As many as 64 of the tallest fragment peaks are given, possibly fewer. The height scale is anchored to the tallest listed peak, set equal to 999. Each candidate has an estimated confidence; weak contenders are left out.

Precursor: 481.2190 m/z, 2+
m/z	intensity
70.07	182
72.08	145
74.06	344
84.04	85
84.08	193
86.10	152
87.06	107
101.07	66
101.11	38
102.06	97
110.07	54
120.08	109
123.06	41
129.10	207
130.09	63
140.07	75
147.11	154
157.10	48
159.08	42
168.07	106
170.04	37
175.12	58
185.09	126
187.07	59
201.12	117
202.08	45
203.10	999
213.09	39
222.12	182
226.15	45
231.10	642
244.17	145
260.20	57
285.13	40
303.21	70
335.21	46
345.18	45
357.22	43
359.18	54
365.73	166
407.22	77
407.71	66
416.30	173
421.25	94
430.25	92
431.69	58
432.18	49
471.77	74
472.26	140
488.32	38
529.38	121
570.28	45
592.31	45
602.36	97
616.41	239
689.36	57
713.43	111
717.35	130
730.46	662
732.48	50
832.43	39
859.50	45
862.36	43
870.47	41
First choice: VGEFCHNR, probability 90%
Theoretical neutral mass: 960.4236 Da
Precursor error: -0.1 ppm
Share of listed intensity explained: 13%
Bonds covered: 3 of 7
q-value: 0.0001
Protein's organism: Homo sapiens
Measured neutral mass: 960.423 Da
Stretches of unproven order: E3-N7
Fragment ions:
129.10 → a2
72.08 → imm V
120.08 → imm F
87.06 → imm N
102.06 → imm E
84.04 → imm E-H2O
431.69 → y7 2+
175.12 → y1
110.07 → imm H
157.10 → b2
862.36 → y7

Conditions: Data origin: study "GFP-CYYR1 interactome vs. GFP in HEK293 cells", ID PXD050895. Origin (species): Homo sapiens. Experimental condition: strain: HEK293; material: cell lysate; extract: GFP-Trap affinity pull-down. enzyme=trypsin. Instrument: Q Exactive HF-X (fragmentation by HCD).